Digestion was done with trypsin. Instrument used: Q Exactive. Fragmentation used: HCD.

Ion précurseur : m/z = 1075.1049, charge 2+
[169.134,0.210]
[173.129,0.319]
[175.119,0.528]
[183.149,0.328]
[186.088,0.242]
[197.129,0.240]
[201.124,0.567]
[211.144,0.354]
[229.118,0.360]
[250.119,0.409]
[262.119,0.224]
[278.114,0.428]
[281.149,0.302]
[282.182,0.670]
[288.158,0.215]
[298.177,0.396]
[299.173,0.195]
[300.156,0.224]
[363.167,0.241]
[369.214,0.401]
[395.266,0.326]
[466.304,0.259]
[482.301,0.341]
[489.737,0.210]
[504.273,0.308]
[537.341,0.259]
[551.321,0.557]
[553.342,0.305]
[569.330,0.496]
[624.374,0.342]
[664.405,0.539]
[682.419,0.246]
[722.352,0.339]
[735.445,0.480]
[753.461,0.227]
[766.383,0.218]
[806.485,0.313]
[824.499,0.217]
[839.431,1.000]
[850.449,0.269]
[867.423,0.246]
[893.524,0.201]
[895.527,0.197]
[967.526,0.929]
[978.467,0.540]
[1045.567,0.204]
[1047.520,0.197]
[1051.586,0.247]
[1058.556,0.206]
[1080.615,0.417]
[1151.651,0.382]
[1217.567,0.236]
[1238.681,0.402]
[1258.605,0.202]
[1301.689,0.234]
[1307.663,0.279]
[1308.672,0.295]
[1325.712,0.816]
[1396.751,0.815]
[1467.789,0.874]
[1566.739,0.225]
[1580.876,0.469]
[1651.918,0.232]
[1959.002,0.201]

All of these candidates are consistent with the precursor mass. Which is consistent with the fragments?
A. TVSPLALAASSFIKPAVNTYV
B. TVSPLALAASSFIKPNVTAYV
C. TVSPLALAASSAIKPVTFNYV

TVSPLALAASSAIKPVTFNYV, labeled C.

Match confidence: 99%
Ions assigned: y(2) at 281.149 | y(7) at 839.431 | y(8) at 967.526 | y(9) at 1080.615 | y(10) at 1151.651 | y(11) at 1238.681 | y(12) at 1325.712 | y(13) at 1396.751 | y(14) at 1467.789 | y(15) at 1580.876 | y(16) at 1651.918 | b(2) at 201.124 | b(3) at 288.158 | b(6) at 569.330 | b(7) at 682.419 | b(8) at 753.461 | b(9) at 824.499 | y(12)-NH3 at 1308.672 | b(6)-H2O at 551.321 | b(7)-H2O at 664.405 | b(8)-H2O at 735.445 | b(9)-H2O at 806.485 | b(10)-H2O at 893.524 | b(12)-H2O at 1051.586 | a(2) at 173.129 | int(PV-CO) at 169.134 | int(PL-CO) at 183.149 | int(PV) at 197.129 | int(PL) at 211.144 | int(NY-CO) at 250.119 | int(FN) at 262.119 | int(NY) at 278.114 | int(PLA) at 282.182 | int(SPL) at 298.177 | int(TFN) at 363.167 | int(SPLA) at 369.214 | int(PLAL) at 395.266 | int(PLALA) at 466.304 | int(PLALAA) at 537.341 | int(PVTFNY) at 722.352